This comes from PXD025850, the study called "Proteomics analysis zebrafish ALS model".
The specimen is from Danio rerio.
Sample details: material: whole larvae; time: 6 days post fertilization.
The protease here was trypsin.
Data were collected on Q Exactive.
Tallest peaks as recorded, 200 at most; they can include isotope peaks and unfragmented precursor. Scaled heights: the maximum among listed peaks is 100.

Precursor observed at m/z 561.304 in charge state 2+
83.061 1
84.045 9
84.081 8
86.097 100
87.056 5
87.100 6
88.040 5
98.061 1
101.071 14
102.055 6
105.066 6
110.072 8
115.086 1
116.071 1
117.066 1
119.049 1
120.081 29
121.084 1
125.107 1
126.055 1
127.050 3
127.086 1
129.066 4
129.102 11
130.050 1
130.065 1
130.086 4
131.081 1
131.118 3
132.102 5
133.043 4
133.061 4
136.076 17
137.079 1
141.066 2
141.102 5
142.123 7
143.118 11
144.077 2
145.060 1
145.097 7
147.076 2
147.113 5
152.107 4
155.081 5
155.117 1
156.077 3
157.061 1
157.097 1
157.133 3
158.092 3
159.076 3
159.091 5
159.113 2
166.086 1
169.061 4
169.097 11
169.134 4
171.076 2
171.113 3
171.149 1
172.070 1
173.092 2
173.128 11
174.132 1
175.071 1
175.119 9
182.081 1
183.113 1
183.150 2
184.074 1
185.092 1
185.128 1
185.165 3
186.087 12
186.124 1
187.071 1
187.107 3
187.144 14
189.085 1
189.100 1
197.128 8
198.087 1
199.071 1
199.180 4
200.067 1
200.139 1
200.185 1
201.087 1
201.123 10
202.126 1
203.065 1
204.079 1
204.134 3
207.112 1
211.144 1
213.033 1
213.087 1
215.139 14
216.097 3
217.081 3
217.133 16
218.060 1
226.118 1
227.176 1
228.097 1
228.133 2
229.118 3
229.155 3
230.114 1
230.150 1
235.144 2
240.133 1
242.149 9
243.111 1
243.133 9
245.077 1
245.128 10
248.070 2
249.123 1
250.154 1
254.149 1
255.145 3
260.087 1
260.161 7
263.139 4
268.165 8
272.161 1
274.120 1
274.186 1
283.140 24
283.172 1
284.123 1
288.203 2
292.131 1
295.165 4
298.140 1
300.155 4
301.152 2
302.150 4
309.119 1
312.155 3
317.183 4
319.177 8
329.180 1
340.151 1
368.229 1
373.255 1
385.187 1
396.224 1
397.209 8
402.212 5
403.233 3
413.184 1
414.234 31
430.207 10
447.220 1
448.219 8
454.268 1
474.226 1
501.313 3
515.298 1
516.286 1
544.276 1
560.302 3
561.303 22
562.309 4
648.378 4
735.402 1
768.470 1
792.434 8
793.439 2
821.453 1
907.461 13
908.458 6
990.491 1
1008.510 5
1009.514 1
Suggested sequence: LTDGSFQVVR - 0.99
Elemental formula: C49H80N14O16; Matched intensity: 36%; Species: Danio rerio
Annotated peaks:
84.045,immonium Q-NH3
86.097,immonium L/I
87.100,immonium L/I iso1
88.040,immonium D
101.071,immonium Q
120.081,immonium F
121.084,immonium F iso1
158.092,y1-NH3
175.119,y1
187.144,a2
197.128,b2-H2O
215.139,b2
260.087,internal DGS
274.120,internal GSF-H2O
274.186,y2
292.131,internal GSF
312.155,b3-H2O
373.255,y3
501.313,y4
561.303,precursor++
648.378,y5
792.434,y7
793.439,y7 iso1
907.461,y8
908.458,y8 iso1
990.491,y9-H2O
1008.510,y9
1009.514,y9 iso1